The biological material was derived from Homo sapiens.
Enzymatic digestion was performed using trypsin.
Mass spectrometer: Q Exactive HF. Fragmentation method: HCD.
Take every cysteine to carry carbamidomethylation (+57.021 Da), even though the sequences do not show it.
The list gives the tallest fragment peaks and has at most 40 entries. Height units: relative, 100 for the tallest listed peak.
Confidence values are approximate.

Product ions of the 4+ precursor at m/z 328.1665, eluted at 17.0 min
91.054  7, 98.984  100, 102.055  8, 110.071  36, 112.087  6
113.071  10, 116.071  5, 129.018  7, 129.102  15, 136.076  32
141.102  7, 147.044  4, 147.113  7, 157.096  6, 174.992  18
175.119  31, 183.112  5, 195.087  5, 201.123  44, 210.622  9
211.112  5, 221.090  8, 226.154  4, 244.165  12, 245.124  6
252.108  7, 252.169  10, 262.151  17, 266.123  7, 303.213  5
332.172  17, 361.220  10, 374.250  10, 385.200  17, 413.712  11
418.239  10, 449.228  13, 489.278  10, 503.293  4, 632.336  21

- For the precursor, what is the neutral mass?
  The neutral mass is 1308.637 Da, from (m/z − 1.00728) × 4.

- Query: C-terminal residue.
  R, arginine.

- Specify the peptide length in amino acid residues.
  12 residues.

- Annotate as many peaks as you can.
  immonium E 102.055
immonium H 110.071
immonium R-NH3 112.087
y1 175.119
a2 201.123
int AGH 266.123
y2 303.213
y9(3+) 332.172
y3 374.250
y6(2+) 385.200
y7(2+) 413.712
y8(2+) 449.228
y4 503.293
y5 632.336

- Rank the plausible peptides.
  {"DLSPAGHEEAKR": "99%"}